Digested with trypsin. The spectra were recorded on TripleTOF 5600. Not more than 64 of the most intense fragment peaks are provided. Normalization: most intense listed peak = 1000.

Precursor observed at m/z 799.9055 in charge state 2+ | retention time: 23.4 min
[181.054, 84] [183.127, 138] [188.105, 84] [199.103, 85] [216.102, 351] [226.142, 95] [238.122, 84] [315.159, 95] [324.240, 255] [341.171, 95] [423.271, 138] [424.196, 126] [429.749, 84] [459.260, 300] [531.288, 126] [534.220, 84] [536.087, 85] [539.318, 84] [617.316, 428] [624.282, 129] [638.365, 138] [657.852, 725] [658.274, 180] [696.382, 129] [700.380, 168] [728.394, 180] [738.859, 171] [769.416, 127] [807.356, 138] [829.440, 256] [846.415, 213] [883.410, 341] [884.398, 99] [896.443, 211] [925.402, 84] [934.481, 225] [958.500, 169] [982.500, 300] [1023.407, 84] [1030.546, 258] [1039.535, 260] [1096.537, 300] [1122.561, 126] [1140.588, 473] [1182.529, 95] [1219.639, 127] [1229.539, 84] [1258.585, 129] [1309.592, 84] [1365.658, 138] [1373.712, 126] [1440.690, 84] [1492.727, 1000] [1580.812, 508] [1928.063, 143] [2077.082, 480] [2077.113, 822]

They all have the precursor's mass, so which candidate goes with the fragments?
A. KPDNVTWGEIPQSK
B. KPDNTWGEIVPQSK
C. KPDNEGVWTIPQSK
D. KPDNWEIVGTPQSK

Answer: D (KPDNWEIVGTPQSK).

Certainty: 99%
Peak identities: y4 459.260; y6 617.316; y8 829.440; y9 958.500; y11 1258.585; y12 1373.712; b3 341.171; b7 883.410; b8 982.500; b9 1039.535; b10 1140.588; b12 1365.658; b5-NH3 624.282; b10-H2O 1122.561; b11-H2O 1219.639; b7 isotope 884.398